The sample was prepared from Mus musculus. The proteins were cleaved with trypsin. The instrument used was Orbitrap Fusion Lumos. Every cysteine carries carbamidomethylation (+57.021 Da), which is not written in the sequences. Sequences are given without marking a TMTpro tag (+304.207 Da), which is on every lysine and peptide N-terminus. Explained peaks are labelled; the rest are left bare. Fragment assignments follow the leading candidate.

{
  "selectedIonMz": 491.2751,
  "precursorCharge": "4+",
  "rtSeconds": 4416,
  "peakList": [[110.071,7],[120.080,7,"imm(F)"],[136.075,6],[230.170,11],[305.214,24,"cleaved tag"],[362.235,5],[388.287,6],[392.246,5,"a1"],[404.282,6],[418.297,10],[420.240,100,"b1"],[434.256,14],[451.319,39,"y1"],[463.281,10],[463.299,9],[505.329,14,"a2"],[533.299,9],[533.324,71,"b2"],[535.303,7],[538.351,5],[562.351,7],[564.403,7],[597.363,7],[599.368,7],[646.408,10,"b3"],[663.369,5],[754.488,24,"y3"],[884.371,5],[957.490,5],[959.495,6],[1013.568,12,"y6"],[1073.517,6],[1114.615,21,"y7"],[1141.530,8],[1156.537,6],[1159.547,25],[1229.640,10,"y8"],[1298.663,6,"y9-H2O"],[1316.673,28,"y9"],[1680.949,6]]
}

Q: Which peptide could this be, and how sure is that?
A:
1. DIISDTSGDFRK, probability 99%

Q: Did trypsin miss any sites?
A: Missed sites: 1, after R11.